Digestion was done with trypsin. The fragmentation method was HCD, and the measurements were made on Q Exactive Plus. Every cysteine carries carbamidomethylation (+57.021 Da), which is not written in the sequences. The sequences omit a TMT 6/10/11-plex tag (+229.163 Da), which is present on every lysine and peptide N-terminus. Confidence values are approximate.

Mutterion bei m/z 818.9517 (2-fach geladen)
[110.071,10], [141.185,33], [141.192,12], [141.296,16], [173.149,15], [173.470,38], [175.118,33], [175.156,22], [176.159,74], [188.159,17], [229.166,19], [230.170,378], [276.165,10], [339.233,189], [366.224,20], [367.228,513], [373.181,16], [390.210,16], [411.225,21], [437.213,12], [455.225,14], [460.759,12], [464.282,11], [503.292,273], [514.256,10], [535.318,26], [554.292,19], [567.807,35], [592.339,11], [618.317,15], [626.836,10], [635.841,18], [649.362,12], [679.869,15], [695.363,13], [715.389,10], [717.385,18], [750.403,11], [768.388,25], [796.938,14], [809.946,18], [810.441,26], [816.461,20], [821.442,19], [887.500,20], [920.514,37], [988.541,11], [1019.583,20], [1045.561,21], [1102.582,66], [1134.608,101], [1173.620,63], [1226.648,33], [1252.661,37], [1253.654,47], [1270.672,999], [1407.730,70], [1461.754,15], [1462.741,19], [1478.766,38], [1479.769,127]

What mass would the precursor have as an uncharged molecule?
(m/z − 1.00728) × 2 = 1635.889 Da.

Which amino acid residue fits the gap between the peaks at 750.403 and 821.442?
The step is 71.039; alanine (A) has residue mass 71.037 and matches it.

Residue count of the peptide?
The peptide is 14 residues long.

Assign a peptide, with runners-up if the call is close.
1. HPAGGTAVVDLNTR (firm, 99%)

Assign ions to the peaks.
110.07 imm(H); 175.12 y1; 230.17 whole tag; 276.17 y2; 339.23 a1; 367.23 b1; 373.18 y3-NH3; 390.21 y3; 411.23 b7^2; 455.23 internal PAGGTA; 460.76 b8^2; 464.28 b2; 503.29 y4; 535.32 b3; 567.81 b10^2; 592.34 b4; 618.32 y5; 626.84 y13-H2O^2; 635.84 y13^2; 649.36 b5; 717.39 y6; 750.40 b6; 809.95 parent-H2O^2; 810.44 parent-NH3^2; 816.46 y7; 821.44 b7; 887.50 y8; 920.51 b8; 988.54 y9; 1019.58 b9; 1045.56 y10; 1102.58 y11; 1134.61 b10; 1173.62 y12; 1252.66 y13-H2O; 1253.65 y13-NH3; 1270.67 y13

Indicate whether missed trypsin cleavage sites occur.
None were missed.

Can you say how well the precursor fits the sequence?
With a calculated m/z of 818.9521, the error comes to -0.4 ppm.